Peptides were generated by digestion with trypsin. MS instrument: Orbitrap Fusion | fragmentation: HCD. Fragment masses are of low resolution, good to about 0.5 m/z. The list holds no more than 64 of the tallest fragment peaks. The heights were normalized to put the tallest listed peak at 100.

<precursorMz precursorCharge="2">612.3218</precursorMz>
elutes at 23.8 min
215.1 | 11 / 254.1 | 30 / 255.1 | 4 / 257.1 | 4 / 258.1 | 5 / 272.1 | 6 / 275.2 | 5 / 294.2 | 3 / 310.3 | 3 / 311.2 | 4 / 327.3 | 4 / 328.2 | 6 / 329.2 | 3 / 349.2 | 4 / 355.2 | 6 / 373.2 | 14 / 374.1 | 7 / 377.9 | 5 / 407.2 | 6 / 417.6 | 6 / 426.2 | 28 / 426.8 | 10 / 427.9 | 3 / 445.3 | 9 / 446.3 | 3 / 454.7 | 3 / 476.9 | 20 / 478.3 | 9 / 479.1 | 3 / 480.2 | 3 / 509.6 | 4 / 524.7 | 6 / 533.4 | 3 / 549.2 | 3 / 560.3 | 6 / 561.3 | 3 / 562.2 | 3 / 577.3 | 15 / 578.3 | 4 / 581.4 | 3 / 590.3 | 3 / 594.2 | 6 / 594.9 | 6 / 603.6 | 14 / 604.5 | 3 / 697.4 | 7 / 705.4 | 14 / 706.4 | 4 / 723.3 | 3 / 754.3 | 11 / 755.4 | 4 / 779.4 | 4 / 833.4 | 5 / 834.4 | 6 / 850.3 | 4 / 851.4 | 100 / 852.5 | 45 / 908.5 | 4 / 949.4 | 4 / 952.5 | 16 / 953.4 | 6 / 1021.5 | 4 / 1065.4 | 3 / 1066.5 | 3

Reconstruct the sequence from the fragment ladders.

Precursor m/z 612.3218, charge 2+, neutral mass 1222.629 Da.

The y series is read from the C-terminus and starts from water plus a proton (19.018):
y2 275.2: +256.2 = a gap consistent with K/Q + K/Q
y4 445.3: +170.1 = possibly A + V, or G + L/I
y5 560.3: +115.0 = D
y6 697.4: +137.1 = H
y7 754.3: +56.9 = G
y8 851.4: +97.1 = P
y9 952.5: +101.1 = T
Last y ion to whole peptide (MH+): 271.1 = possibly D + R

Take a proton (1.007) as the start and read the b series from the N-terminus:
b(n) 272.1: +271.1 = possibly D + R
b(n) 373.2: +101.1 = T
b(n) 779.4: +406.2 = an unread stretch
b(n) 850.3: +70.9 = A
b(n) 949.4: +99.1 = V
From the last b ion to the whole peptide (MH+, less water): 256.2 = a gap consistent with K/Q + K/Q

Putting the steps together: [271.1]TPGHDAV[256.2]. This is not a full sequence.

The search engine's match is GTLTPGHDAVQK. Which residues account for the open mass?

271.1 = GTL (calculated 271.153)
256.2 = QK (calculated 256.154)
Total: 1222.631 Da calculated, 1222.629 Da from the precursor.

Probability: 99%
Identified fragments:
ion	m/z
y8	851.4
y8 M+1	852.5
b3-H2O	254.1
y8++ or b9++	426.2
y9++	476.9
y9	952.5
b4	373.2
precursor-H2O++	603.6
y7	754.3
y4	445.3
y6	697.4
b4-H2O	355.2
y5	560.3
y8-NH3	834.4
y9 M+1	953.4
b3	272.1
y8-H2O	833.4
y2	275.2
y2-NH3	258.1
b8	779.4
y6++	349.2
y7 M+1	755.4
b10	949.4
b9	850.3
y4 M+1	446.3